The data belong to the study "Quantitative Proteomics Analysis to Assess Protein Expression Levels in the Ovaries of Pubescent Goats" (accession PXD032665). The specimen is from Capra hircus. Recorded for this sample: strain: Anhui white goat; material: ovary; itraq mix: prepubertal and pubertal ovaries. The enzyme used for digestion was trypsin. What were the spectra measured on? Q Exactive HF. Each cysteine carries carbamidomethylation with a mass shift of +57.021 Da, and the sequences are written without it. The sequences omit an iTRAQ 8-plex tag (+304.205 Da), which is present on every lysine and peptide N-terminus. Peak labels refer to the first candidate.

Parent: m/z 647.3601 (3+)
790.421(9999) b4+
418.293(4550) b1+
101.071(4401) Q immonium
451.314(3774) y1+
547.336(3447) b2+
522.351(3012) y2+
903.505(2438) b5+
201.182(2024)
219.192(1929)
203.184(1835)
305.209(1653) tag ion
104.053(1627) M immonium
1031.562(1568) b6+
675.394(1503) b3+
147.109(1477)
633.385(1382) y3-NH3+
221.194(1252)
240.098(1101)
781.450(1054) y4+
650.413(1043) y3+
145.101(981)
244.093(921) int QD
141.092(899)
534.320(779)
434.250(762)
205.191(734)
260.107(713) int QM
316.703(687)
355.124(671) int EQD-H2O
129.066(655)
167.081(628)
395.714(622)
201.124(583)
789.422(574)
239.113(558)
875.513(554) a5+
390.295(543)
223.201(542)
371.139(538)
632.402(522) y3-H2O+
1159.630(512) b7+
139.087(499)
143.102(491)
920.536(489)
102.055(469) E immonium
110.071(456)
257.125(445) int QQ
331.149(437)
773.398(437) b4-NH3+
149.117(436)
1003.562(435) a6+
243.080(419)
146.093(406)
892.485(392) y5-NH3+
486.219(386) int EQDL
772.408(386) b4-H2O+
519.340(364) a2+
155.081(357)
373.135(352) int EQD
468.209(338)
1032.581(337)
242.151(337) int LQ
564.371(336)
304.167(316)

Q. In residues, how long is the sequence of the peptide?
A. Its length is 11 residues.

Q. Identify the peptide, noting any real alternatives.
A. LEQDLQQMQAK
Match confidence: 99%
Lower-ranked matches: none found

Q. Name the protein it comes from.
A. Nucleoprotein TPR (TPR, A0A452EKT5), residues 1360 to 1370; it is shared, with other genes numbering 1.

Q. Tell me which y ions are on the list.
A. y1, y2, y3 and y4.

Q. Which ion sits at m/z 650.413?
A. Peak m/z 650.413 -> y3+: the last 3 residues (QAK), charge 1+.

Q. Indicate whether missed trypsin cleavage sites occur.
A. None.